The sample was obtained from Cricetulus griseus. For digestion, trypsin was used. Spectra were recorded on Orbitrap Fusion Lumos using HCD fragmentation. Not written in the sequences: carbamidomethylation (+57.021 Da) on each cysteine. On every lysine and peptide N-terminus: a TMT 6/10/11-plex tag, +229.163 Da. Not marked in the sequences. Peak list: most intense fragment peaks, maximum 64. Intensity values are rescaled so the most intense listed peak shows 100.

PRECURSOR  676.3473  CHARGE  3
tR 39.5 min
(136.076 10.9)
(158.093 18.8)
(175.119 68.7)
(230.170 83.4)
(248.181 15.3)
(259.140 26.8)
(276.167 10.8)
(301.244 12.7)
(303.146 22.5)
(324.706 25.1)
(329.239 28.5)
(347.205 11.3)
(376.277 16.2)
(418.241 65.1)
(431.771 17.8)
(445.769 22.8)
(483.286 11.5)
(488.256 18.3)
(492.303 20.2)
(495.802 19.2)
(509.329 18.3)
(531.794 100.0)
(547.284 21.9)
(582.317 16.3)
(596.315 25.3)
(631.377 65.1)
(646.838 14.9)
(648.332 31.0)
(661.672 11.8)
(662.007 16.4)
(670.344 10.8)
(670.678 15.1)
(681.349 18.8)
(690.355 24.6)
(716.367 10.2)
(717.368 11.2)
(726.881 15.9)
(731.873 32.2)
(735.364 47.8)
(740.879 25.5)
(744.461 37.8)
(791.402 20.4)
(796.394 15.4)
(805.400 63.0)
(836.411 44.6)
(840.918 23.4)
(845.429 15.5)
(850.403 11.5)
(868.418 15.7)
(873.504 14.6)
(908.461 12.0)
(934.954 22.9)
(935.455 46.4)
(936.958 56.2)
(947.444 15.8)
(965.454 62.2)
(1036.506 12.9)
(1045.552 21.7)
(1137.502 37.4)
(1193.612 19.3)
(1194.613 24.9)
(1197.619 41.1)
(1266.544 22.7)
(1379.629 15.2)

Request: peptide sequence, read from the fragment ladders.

Precursor m/z 676.3473 at 3+ works out to 2026.020 Da neutral mass.

Stepping through the y ions from the C-terminus, beginning from water plus a proton (19.018):
y1 175.119: +156.101 = R
y2 276.167: +101.048 = T
y3 347.205: +71.038 = A
y4 418.241: +71.036 = A
y5 547.284: +129.043 = E
y6 648.332: +101.048 = T
y7 735.364: +87.032 = S
y8 836.411: +101.047 = T
y9 965.454: +129.043 = E
y11 1137.502: +172.048 = perhaps D + G (order unknown)
y12 1266.544: +129.042 = E
y13 1379.629: +113.085 = L/I
What is left from the last y ion to MH+: 647.40 = an unassigned stretch

The b series goes from the N-terminus, and its starting value is a proton (1.007):
b1 329.239: +328.232 = V with the terminal +229.16
b2 492.303: +163.064 = Y

b 492.303 plus y 1379.629 differs from the neutral mass plus two protons by 156.10 = R

Sequence with mass gaps: VYRLE<gap 172.048>ETSTEAATR. Leu and Ile weigh the same, so both are written L.

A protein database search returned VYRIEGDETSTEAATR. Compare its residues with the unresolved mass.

GD weighs 172.048, for the gap of 172.048.
Peptide mass: 2026.017 Da (calculated).

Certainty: 99%
Peak annotations:
ion	m/z
imm Y	136.076
y(1)-NH3	158.093
y(1)	175.119
intact tag	230.170
y(2)-NH3	259.140
y(2)	276.167
a(1)	301.244
b(3)(2+)	324.706
b(1)	329.239
y(3)	347.205
y(4)	418.241
b(5)(2+)	445.769
b(2)	492.303
b(7)(2+)	531.794
y(5)	547.284
b(8)(2+)	596.315
b(3)-NH3	631.377
b(9)(2+)	646.838
y(6)	648.332
parent-H2O(3+)	670.344
parent-NH3(3+)	670.678
b(10)-H2O(2+)	681.349
b(10)(2+)	690.355
b(11)-H2O(2+)	731.873
y(7)	735.364
b(11)(2+)	740.879
b(4)-NH3	744.461
b(12)-H2O(2+)	796.394
b(12)(2+)	805.400
y(8)	836.411
b(13)(2+)	840.918
b(5)-NH3	873.504
y(9)-H2O	947.444
y(9)	965.454
b(7)-NH3	1045.552
y(11)	1137.502
y(12)	1266.544
y(13)	1379.629